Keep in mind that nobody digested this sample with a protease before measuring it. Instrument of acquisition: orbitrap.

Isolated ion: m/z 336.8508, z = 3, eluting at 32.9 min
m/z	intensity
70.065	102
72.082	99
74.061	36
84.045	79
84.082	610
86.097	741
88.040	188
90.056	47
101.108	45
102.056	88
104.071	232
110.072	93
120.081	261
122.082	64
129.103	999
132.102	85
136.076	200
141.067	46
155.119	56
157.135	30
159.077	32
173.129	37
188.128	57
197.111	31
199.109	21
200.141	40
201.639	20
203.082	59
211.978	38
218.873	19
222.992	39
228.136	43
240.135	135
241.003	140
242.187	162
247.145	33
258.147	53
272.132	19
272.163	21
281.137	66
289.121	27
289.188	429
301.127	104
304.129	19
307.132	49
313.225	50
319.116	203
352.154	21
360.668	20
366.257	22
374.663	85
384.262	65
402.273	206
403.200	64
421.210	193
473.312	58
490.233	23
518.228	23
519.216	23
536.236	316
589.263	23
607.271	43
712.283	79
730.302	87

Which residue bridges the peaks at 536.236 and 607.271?
For a gap of 71.035, the match is alanine (A), with residue mass 71.037.

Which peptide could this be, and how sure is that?
KEYDALKAA
How sure: 99%
Not ruled out: none close

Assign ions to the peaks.
ion	m/z
imm. L/I	86.097
imm. K-NH3	84.082
y3	289.188
b4	536.236
y4	402.273
imm. Y	136.076
b3	421.210
imm. D	88.040
b2-H2O	240.135
imm. E	102.056
imm. E-H2O	84.045
y4-H2O	384.262
b3-H2O	403.200
y5	473.312
b2	258.147
internal-ALK	313.225
y1	90.056
a1	101.108
b5	607.271
b5-H2O	589.263
b4-H2O	518.228
b4-NH3	519.216
y3-NH3	272.163
y4 2+	201.639

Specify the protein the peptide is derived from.
Leucine-rich repeat-containing protein 59 (LRRC59, Q96AG4), residues 201 to 209.